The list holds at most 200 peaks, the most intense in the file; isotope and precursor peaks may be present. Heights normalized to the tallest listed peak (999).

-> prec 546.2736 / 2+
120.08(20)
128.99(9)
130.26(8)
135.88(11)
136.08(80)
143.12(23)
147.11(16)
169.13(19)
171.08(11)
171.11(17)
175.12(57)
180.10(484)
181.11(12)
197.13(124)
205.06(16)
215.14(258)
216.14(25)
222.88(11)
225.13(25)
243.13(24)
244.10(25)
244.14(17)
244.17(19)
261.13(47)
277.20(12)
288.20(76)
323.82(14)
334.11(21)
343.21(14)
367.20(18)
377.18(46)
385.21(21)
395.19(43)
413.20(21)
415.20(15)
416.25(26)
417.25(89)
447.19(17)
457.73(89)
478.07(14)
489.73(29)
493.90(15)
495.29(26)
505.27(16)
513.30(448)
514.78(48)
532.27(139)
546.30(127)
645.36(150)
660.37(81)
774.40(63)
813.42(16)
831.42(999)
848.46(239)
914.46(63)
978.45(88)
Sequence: LM[+15.9949]GEIDELR (high, 99%)
Mods: oxidation on M2; Theoretical neutral mass: 1090.5329 Da; Explained intensity: 54%; Cleavages seen: 8 of 8; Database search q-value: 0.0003; Observed mass: 1090.533 Da; Order taken from the database: none
Assigned peaks:
ion	m/z
y1	175.12
b2-CH4SO	197.13
internal-M[+15.9949]G	205.06
internal-EI-CO	215.14
internal-EI-CO isotope	216.14
internal-EI-H2O	225.13
internal-EI	243.13
b2	261.13
y2	288.20
internal-M[+15.9949]GE	334.11
y3	417.25
b4	447.19
y8-CH4SO++	457.73
y8++	489.73
y4	532.27
y5	645.36
y6	774.40
y7-H2O	813.42
y7	831.42
y8-CH4SO	914.46
y8	978.45

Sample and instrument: The study covers Spodoptera frugiperda and Trichoplusia ni. Proteins were cut into peptides with trypsin. Peaks come from MaxQuant's processed lists, in which most multiply charged fragments are given as 1+.